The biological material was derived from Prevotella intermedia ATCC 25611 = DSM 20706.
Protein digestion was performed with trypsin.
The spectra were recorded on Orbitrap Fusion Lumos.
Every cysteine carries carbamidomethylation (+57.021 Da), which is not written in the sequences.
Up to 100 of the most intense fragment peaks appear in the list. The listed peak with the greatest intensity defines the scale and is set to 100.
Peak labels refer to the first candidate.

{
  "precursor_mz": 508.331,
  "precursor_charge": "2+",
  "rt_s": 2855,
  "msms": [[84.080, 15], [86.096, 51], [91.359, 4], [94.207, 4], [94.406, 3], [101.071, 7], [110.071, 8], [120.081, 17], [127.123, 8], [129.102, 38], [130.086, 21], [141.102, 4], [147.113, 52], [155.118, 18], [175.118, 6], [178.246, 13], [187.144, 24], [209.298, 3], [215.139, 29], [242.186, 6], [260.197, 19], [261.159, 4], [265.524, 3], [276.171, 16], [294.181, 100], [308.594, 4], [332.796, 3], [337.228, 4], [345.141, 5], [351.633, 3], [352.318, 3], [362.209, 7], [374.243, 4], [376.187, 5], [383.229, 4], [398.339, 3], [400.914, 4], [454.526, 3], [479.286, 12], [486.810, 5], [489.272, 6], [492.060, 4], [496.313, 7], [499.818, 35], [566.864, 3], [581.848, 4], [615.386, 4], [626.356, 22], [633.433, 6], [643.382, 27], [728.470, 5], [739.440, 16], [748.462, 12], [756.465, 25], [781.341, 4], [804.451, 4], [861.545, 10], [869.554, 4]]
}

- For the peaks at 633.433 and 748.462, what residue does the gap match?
  Measured gap 115.029 versus residue mass 115.027: a match to aspartate (D).

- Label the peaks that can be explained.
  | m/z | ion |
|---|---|
| 147.11 | y1 |
| 260.20 | y2 |
| 633.43 | y5 |
| 748.46 | y6 |
| 861.55 | y7 |
| 155.12 | b1 |
| 383.23 | b3 |
| 496.31 | b4 |
| 643.38 | b5 |
| 756.47 | b6 |
| 869.55 | b7 |
| 129.10 | y1-H2O |
| 130.09 | y1-NH3 |
| 242.19 | y2-H2O |
| 479.29 | b4-NH3 |
| 626.36 | b5-NH3 |
| 739.44 | b6-NH3 |
| 127.12 | a1 |
| 615.39 | a5 |
| 728.47 | a6 |
| 499.82 | precursor-NH3^2+ |
| 261.16 | internal IF |
| 374.24 | internal IFI |
| 376.19 | internal DIF |
| 489.27 | internal LDIF |
| 84.08 | immonium K-NH3 |
| 86.10 | immonium L/I |
| 120.08 | immonium F |

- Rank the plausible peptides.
  (+26)-KLDIFIIK
Estimated confidence: 0.90
Alternative assignments: none found

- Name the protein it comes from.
  Membrane protein, putative (PI172_0696, A0AAD1BGX9), residues 13 to 20; the same sequence is also encoded elsewhere (other genes: 13).

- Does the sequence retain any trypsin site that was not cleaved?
  The peptide has 1, after K1.

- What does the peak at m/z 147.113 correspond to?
  That peak, m/z 147.113, is y1: the last residue (K), charge 1+.

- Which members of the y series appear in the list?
  y1, y2, y5, y6 and y7.